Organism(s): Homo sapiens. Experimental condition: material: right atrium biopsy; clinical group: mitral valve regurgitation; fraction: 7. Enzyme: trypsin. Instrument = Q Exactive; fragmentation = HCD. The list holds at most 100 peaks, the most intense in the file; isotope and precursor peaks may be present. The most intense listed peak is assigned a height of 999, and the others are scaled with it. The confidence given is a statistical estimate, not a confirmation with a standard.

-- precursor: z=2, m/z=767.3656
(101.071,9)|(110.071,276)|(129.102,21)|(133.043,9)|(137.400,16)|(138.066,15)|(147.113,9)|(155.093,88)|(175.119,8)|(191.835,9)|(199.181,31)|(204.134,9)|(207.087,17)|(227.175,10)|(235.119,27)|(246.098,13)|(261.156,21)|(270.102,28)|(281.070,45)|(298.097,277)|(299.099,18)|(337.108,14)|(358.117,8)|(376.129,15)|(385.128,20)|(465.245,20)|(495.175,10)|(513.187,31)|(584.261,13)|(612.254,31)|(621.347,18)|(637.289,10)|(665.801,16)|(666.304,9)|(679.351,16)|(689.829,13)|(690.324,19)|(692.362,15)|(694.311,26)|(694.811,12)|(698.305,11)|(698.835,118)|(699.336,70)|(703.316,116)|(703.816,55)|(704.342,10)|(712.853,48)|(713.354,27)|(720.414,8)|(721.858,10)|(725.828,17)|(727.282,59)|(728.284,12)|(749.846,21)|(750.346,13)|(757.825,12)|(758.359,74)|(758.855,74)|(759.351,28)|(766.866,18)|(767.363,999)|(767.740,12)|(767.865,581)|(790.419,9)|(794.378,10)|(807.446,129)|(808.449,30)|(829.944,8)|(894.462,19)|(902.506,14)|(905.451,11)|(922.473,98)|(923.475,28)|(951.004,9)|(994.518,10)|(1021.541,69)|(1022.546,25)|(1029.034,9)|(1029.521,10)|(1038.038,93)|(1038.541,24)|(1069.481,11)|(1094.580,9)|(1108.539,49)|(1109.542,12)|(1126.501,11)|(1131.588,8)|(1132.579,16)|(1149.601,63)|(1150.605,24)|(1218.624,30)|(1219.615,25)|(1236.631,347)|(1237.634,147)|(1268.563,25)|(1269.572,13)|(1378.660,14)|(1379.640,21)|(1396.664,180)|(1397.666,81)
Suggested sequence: HC(+57.02)SQVDSVRGFGGK
Confidence: secure
Molecular formula: C63H100N22O21S
Precursor mass error: +0.8 ppm
Cleavages seen: 13 of 13
Organism: Homo sapiens
Measured neutral mass: 1532.717 Da
Peak assignments:
147.11: y1
204.13: y2
261.16: y3
465.25: y5
621.35: y6
720.41: y7
807.45: y8
922.47: y9
1021.54: y10
1149.60: y11
1236.63: y12
1396.66: y13
698.84: y13(2+)
298.10: b2
385.13: b3
513.19: b4
612.25: b5
727.28: b6
1069.48: b9
1126.50: b10
637.29: b11(2+)
665.80: b12(2+)
694.31: b13(2+)
129.10: y1-18
790.42: y8-17
905.45: y9-17
1131.59: y11-18
1132.58: y11-17
1218.62: y12-18
1378.66: y13-18
1379.64: y13-17
689.83: y13-18(2+)
690.32: y13-17(2+)
495.18: b4-18
270.10: a2
584.26: a5
758.36: p-18(2+)
767.36: p(2+)
358.12: int C(+57.02)SQ-18
376.13: int C(+57.02)SQ
101.07: Imm-Q
110.07: Imm-H
133.04: Imm-C(cam)
299.10: b2+i
666.30: b12(2+)+i
694.81: b13(2+)+i
699.34: y13(2+)+i
728.28: b6+i
758.86: p-18(2+)+i
759.35: p-18(2+)+2i
767.87: p(2+)+i
808.45: y8+i
923.48: y9+i
1022.55: y10+i
1150.61: y11+i
1237.63: y12+i
1397.67: y13+i